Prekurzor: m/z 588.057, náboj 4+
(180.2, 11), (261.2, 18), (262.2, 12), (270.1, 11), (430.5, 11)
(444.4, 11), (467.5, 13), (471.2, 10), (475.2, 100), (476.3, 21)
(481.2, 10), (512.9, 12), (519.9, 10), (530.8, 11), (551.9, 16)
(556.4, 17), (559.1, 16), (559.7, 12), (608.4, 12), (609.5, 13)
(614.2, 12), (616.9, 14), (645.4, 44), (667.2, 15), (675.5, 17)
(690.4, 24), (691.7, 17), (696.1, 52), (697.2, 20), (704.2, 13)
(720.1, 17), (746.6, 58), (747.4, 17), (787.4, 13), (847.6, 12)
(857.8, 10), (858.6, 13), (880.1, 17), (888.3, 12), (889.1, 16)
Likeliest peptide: LM(ox)EGKDPATTGVTK(cam)ATTVGGVSR
Confidence: 65%
Neutral mass: 2348.199 Da
Identified fragments:
(180.2, 11) n/a, (261.2, 18) b2, (262.2, 12) y2, (270.1, 11) n/a, (430.5, 11) n/a
(444.4, 11) n/a, (467.5, 13) n/a, (471.2, 10) n/a, (475.2, 100) y5, (476.3, 21) y5 13C
(481.2, 10) n/a, (512.9, 12) n/a, (519.9, 10) n/a, (530.8, 11) b10²⁺, (551.9, 16) n/a
(556.4, 17) y6-H2O, (559.1, 16) n/a, (559.7, 12) n/a, (608.4, 12) n/a, (609.5, 13) n/a
(614.2, 12) n/a, (616.9, 14) y12²⁺, (645.4, 44) y13²⁺, (667.2, 15) n/a, (675.5, 17) y7
(690.4, 24) b6, (691.7, 17) n/a, (696.1, 52) y14²⁺, (697.2, 20) n/a, (704.2, 13) n/a
(720.1, 17) n/a, (746.6, 58) y15²⁺, (747.4, 17) n/a, (787.4, 13) b7 or b15²⁺, (847.6, 12) y9
(857.8, 10) n/a, (858.6, 13) b8, (880.1, 17) n/a, (888.3, 12) y18²⁺ or b17²⁺, (889.1, 16) n/a

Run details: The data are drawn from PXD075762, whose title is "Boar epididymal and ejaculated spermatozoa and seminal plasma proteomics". The sample was obtained from Sus scrofa domesticus. SDS protein extraction, SDS-PAGE (4-20%) cut into 20 bands, in-gel digestion, C18 zip-tip cleanup; nanoLC (PepMap C18 50 cm, 90 min gradient) on LTQ Orbitrap Velos, positive DDA top-20 CID. Sample conditions: strain: Pietrain; material: ejaculated spermatozoa; health: mature fertile; fraction: gel band 16; extract: SDS extraction, SDS-PAGE in-gel tryptic digest. Peptides were generated by digestion with trypsin. The peptide ions were fragmented by CID; the mass spectrometer was LTQ Orbitrap Velos. MS2 resolution: low (0.5 m/z tolerance).